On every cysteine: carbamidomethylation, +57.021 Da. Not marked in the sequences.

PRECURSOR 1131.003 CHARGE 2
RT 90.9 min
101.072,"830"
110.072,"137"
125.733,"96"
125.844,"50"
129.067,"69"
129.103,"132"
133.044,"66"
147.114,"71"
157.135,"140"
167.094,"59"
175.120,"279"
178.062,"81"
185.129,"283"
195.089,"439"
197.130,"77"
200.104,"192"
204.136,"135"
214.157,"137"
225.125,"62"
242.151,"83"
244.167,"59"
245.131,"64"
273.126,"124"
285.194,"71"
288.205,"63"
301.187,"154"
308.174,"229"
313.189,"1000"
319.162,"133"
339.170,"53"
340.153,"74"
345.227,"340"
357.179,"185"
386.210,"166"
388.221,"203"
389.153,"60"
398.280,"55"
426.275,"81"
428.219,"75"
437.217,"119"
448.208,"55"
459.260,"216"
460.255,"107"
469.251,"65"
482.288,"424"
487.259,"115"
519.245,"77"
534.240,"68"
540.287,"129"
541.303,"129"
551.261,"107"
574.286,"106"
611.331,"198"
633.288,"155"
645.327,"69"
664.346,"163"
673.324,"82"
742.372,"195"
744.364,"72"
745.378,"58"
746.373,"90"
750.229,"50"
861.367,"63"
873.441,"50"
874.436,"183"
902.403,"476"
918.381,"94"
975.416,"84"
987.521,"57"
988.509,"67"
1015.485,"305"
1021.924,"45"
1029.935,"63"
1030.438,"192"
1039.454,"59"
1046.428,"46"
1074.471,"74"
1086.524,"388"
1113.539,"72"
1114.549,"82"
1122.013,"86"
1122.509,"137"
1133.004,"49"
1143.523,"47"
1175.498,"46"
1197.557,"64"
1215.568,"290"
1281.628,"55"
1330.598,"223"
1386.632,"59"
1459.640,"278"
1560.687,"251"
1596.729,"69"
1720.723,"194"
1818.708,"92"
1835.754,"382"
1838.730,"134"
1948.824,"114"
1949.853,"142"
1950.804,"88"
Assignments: 175.120 [y1 +R] | 288.205 [y2 +I] | 345.227 [y3 +G] | 482.288 [y4 +H] | 611.331 [y5 +E] | 742.372 [y6 +M] | 902.403 [y7 +C] | 1015.485 [y8 +L] | 1086.524 [y9 +A] | 1215.568 [y10 +E] | 1330.598 [y11 +D] | 1459.640 [y12 +E] | 1560.687 [y13 +T] | 1720.723 [y14 +C] | 1835.754 [y15 +D] | 918.381 [y15^2] | 1948.824 [y16 +I] | 1074.471 [y18^2 +AQ] | 185.129 [b2 +LA] | 313.189 [b3 +Q] | 426.275 [b4 +I] | 541.303 [b5 +D] | 1175.498 [b10] | 1197.557 [y10-H2O] | 1818.708 [y15-NH3] | 1029.935 [y17-H2O^2] | 1030.438 [y17-NH3^2] | 157.135 [a2] | 285.194 [a3] | 398.280 [a4] | 1122.013 [precursor-H2O^2] | 1122.509 [precursor-NH3^2] | 167.094 [internal HG-CO] | 195.089 [internal HG] | 200.104 [internal AQ] | 214.157 [internal QI-CO] | 242.151 [internal QI] | 308.174 [internal HGI] | 357.179 [internal QID] | 389.153 [internal IDC] | 428.219 [internal AQID] | 437.217 [internal EHGI] | 101.072 [immonium Q] | 110.072 [immonium H] | 133.044 [immonium C(cam)]
Likeliest peptide: LAQIDCTEDEALCMEHGIR (very likely)
Modified residues: only the fixed ones
Chemical formula: C91H149N27O34S3
Theoretical neutral mass: 2259.9922 Da
Intensity explained: 66%
Backbone bonds with an ion: 18 of 18
From protein: protein disulfide-isomerase (PDI1, A0A1D8PR99)
Residues: 92-110
Protein's organism: Candida albicans
Order taken from the database: none

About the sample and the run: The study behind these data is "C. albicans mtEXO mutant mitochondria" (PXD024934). Origin (species): Candida albicans. The sample: material: isolated mitochondria; extract: FASP trypsin digest. Proteins were digested with trypsin. MS/MS on LTQ Orbitrap Elite, fragmentation by HCD.